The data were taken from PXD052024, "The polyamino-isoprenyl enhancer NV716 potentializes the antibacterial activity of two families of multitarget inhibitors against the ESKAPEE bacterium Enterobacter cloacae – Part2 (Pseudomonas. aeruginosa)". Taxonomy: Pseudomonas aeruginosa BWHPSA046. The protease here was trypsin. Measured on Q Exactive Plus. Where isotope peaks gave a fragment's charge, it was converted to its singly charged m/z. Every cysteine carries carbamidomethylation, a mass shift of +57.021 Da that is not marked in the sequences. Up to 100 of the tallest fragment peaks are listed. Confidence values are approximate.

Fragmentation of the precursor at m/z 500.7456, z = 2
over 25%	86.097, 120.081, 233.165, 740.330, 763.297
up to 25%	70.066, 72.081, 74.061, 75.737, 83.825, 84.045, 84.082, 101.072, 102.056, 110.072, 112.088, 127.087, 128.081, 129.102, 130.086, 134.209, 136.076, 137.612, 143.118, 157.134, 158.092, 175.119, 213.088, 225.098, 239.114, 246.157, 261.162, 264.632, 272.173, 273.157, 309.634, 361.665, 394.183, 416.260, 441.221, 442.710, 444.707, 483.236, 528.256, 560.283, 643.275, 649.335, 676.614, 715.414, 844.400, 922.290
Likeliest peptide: LFPDSHER
P(correct): 98%
Modifications: none
Monoisotopic mass: 999.4774 Da
Explained intensity: 71%
Bonds covered: 5 of 7
Precursor neutral mass: 999.477 Da
Residues whose order the peaks leave open: L1-F2, H6-E7
Identified fragments:
* 70.066 = imm. P
* 84.045 = imm. E-H2O
* 86.097 = imm. L/I
* 102.056 = imm. E
* 110.072 = imm. H
* 112.088 = imm. R-NH3
* 120.081 = imm. F
* 158.092 = y1-NH3+
* 175.119 = y1+
* 213.088 = PD internal
* 225.098 = SH internal
* 233.165 = a2+
* 261.162 = b2+
* 264.632 = y4++
* 361.665 = y6-H2O++
* 441.221 = y3+
* 528.256 = y4+
* 560.283 = b5+
* 643.275 = y5+
* 740.330 = y6+